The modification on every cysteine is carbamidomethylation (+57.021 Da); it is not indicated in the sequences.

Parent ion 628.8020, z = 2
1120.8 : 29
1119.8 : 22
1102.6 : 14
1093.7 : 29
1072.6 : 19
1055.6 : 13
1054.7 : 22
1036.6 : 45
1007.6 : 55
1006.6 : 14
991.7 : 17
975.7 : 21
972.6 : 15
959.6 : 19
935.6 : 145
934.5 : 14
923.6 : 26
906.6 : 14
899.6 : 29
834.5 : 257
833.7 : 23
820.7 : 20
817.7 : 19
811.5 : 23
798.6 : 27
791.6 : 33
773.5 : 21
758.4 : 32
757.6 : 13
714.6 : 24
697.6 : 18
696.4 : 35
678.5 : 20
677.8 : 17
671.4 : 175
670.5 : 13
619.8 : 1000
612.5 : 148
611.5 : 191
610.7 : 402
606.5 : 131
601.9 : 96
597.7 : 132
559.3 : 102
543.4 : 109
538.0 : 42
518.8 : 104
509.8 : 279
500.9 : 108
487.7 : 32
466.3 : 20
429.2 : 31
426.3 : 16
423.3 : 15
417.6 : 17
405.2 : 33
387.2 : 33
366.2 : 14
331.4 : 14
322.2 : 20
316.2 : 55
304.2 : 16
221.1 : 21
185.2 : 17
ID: YGTTYQNIMR[Label:13C(6)15N(4)]
Reliability: 99%
Mods: a heavy SILAC label on R10
Molecular formula: C48[13C]6H83N11[15N]4O17S
Mass error: -0.0 ppm
Cleavages seen: 9 of 9
Measured neutral mass: 1255.589 Da
Order not fixed by the main ion series: none
Assignments: 185.2 [y1]; 316.2 [y2]; 429.2 [y3]; 543.4 [y4]; 671.4 [y5]; 834.5 [y6]; 935.6 [y7]; 1036.6 [y8]; 518.8 [y8++]; 1093.7 [y9]; 221.1 [b2]; 322.2 [b3]; 509.8 [y8-H2O++]; 405.2 [b4-H2O]; 696.4 [b6-H2O]; 811.5 [b7-NH3]; 923.6 [b8-H2O]; 1054.7 [b9-H2O]; 619.8 [precursor-H2O++]; 697.6 [b6-H2O isotope]

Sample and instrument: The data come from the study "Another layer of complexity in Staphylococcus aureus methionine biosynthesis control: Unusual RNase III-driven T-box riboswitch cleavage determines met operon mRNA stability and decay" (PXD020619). Material from Staphylococcus aureus subsp. aureus str. Newman was analysed. Conditions of this sample: strain: Newman; material: cells; medium: chemically defined medium without methionine; treatment: methionine addition after methionine deprivation; dose: 10 mM methionine. The digest was prepared with trypsin. Expect fragment mass errors of up to 0.5 m/z.